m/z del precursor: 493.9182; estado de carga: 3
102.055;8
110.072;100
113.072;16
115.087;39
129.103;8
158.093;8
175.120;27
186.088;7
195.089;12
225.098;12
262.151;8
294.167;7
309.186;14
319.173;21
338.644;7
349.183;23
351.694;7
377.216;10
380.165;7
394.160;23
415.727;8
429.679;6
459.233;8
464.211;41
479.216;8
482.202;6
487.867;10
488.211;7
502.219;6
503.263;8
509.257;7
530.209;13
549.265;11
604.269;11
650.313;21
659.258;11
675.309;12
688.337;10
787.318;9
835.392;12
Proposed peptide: HRITHGQTGDTTR, 99%
Elemental formula: C59H98N24O21 | Calculated monoisotopic mass: 1478.7338 Da | Matched intensity: 36% | Backbone bonds with an ion: 7 of 12 | Protein match: Filaggrin-2 (FLG2, Q5D862) | Position in protein: 1540-1552 | Taxon: Homo sapiens | Neutral mass: 1478.733 Da | Residues whose order the peaks leave open: H1-R2, I3-H5, G9-D10
Peak identities: {"y1": 175.120, "y3": 377.216, "y5": 549.265, "y6": 650.313, "y8": 835.392, "b2": 294.167, "b6^2": 351.694, "b7^2": 415.727, "y1-NH3": 158.093, "immonium H": 110.072}

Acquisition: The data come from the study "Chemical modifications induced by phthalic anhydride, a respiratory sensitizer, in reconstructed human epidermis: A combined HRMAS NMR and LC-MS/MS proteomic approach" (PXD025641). Sampled organism(s): Homo sapiens. Recorded for this sample: material: reconstructed human epidermis; treatment: phthalic anhydride (13C). Proteins were cut into peptides with trypsin. Analysis was carried out on Q Exactive HF.